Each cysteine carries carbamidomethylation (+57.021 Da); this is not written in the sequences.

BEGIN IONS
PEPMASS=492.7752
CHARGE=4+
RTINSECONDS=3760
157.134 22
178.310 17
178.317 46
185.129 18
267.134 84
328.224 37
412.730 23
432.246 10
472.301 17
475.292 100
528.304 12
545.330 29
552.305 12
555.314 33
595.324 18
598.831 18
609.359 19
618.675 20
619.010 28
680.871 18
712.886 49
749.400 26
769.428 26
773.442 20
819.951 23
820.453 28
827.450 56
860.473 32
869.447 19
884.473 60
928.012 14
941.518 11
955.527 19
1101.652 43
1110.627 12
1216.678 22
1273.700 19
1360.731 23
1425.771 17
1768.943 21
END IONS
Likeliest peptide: ALETIEVSKIDGSHRTVL (99%)
PTMs: none
Theoretical neutral mass: 1967.0688 Da
Share of listed intensity explained: 63%
Protein: Low-density lipoprotein receptor-related protein 2 (LRP2, P98164)
Taxon: Homo sapiens
Measured neutral mass: 1967.072 Da
Stretches of unproven order: A1-L2, E6-V7, K9-I10, T16-V17
Ions assigned: 827.450 (c15++); 712.886 (z13++); 1101.652 (c10); 555.314 (z10++); 860.473 (c8); 545.330 (c5); 619.010 (c17+++ iso1); 820.453 (z15++ iso1); 769.428 (y7); 749.400 (c14++); 1360.731 (c13); 819.951 (z15++); 157.134 (a2); 1216.678 (c11); 1768.943 (z16+H); 618.675 (c17+++); 773.442 (c7); 609.359 (z5); 1273.700 (c12); 869.447 (z8+H); 595.324 (y16+++); 598.831 (z11++); 680.871 (c13++); 185.129 (b2); 1425.771 (z13+H); 472.301 (z4); 528.304 (b5); 1110.627 (z10+H); 552.305 (y15+++); 432.246 (c4)

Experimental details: organism=Homo sapiens. Enzymatic digestion was performed using chymotrypsin. Fragmentation method: EThcD.